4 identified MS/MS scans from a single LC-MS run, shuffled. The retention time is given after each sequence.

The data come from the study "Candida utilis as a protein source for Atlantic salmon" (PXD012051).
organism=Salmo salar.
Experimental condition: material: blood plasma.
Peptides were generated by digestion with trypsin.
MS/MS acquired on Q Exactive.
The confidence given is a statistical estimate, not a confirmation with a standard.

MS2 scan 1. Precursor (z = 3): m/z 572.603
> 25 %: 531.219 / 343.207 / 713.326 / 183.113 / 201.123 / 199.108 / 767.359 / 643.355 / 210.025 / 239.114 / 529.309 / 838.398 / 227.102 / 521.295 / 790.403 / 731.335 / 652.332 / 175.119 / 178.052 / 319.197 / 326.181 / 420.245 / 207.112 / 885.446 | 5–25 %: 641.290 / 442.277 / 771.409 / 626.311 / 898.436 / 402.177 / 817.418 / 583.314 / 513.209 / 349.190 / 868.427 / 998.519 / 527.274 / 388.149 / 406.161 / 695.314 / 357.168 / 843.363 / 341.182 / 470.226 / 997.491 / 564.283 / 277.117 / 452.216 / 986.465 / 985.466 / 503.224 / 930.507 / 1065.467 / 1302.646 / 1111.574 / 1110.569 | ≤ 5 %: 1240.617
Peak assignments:
y2-17: 201.123
b2: 239.114
y3: 319.197
b6-18(2+): 357.168
b3: 402.177
y4: 420.245
a4: 503.224
b4-18: 513.209
y5: 521.295
b4: 531.219
y6: 652.332
b6-18: 713.326
b6: 731.335
y7: 767.359
y8: 838.398
y9: 985.466
y9 13C: 986.465
Peptide call: HTYEISFADMTTTAK - firm
Eluted at 72.4 min

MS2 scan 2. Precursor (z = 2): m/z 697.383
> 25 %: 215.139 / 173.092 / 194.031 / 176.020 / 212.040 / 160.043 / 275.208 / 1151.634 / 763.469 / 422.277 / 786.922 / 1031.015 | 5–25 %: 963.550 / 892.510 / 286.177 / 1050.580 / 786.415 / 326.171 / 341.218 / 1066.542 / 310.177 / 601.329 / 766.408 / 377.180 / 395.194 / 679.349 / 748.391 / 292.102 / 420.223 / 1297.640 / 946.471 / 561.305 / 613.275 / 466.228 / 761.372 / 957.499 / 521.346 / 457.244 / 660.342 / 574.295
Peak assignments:
a2: 215.139
y2: 275.208
b3-18: 326.171
y3: 422.277
y4: 521.346
b6-18: 613.275
y6: 763.469
y7: 892.510
y8: 963.550
y9: 1050.580
y10: 1151.634
Peptide call: ELTSAELEVFKK - firm
Eluted at 66.1 min

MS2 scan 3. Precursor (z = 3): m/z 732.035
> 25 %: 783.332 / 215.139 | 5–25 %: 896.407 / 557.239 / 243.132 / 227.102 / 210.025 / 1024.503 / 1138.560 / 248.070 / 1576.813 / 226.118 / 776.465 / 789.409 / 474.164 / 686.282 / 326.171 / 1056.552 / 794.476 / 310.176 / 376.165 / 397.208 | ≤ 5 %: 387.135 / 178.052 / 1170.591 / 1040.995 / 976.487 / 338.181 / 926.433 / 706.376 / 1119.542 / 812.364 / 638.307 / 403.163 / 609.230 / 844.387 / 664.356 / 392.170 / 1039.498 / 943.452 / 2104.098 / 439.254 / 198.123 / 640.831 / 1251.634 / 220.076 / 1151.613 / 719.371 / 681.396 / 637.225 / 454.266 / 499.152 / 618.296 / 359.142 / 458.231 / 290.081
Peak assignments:
a2: 215.139
int. C[+57.0215]S-28: 220.076
int. PE: 227.102
b2: 243.132
int. C[+57.0215]S: 248.070
int. EC[+57.0215]: 290.081
y2: 310.176
int. PEV: 326.171
int. C[+57.0215]SK: 376.165
int. PEC[+57.0215]: 387.135
y6(2+): 392.170
y3: 397.208
b3: 403.163
int. PEVL: 439.254
int. KPEV: 454.266
int. PEC[+57.0215]S: 474.164
y4: 557.239
b5: 618.296
int. PEC[+57.0215]SY: 637.225
b11-18(2+): 640.831
int. PEVLNK: 681.396
y5: 686.282
b12(2+): 706.376
y6: 783.332
b7: 844.387
y7: 896.407
b8-17: 926.433
b8: 943.452
y16(2+): 976.487
y8: 1024.503
b9-17: 1039.498
y17(2+): 1040.995
b9: 1056.552
y9: 1138.560
b10: 1170.591
y10: 1251.634
y13: 1576.813
Peptide call: IEC[+57.0215]SKPEVLNKLPEC[+57.0215]SYK - firm
Eluted at 53.5 min

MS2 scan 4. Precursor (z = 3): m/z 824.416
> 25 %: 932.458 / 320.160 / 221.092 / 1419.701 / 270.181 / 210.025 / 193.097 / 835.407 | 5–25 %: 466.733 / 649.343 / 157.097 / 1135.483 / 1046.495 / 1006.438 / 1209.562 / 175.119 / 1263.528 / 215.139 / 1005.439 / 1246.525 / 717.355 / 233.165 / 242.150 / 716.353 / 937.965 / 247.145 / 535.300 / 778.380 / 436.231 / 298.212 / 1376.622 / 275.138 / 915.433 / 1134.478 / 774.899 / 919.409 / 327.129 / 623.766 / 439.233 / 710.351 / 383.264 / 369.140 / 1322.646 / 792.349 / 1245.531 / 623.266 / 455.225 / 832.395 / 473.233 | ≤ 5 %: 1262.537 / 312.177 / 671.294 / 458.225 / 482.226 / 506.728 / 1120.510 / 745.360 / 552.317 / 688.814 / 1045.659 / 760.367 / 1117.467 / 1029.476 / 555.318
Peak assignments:
y1: 175.119
a2: 193.097
b2: 221.092
int. IQ: 242.150
int. VF: 247.145
b3: 320.160
y3: 436.231
int. IQTD: 458.225
y8(2+): 466.733
int. QTDK: 473.233
y4: 535.300
y5: 649.343
y12(2+): 710.351
y6-18: 760.367
y6: 778.380
y7: 835.407
y8-17: 915.433
y8: 932.458
y9-17: 1029.476
y9: 1046.495
y10: 1209.562
y11: 1322.646
y12: 1419.701
Peptide call: GYVFIQTDKPIYNPGENVNFR - firm
Eluted at 90.2 min